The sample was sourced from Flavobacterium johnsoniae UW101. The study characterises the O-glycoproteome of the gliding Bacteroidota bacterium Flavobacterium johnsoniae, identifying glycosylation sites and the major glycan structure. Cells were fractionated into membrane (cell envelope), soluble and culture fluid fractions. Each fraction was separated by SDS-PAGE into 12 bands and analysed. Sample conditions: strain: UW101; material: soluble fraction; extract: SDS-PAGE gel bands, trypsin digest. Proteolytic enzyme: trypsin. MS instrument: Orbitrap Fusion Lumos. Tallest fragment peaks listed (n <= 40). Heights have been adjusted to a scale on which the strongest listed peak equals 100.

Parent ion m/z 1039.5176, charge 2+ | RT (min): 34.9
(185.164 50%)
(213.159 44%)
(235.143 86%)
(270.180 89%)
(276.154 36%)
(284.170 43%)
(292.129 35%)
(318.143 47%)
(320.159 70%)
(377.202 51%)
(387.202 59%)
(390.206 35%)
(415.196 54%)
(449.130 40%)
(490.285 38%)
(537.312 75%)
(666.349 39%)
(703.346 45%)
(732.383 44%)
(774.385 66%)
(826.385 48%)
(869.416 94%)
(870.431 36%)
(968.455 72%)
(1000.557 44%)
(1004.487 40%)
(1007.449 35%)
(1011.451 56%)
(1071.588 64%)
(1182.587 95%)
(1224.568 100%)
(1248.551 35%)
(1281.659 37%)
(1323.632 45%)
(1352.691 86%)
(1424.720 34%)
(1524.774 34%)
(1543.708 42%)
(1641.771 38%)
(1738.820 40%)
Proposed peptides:
1. YVGFSTAAVTLAAC[Carbamidomethyl]EGPVHK (confident)
Mods: carbamidomethylation on C14 | Chemical formula: C93H144N24O28S | Calculated mass: 2077.0303 Da | Mass error: -4.6 ppm | Explained intensity: 34% | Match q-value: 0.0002 | Taxon: Flavobacterium johnsoniae | Measured neutral mass: 2077.021 Da | Stretches of unproven order: Y1-G3, F4-S5, T6-A7, T10-L11, G16-V18, H19-K20
Annotation:
a(2)	235.143
y(2)	284.170
internal GFS	292.129
b(3)	320.159
y(5)	537.312
y(6)	666.349
y(7)	826.385
y(9)	968.455
y(11)	1182.587
y(12)	1281.659
y(13)	1352.691
y(15)	1524.774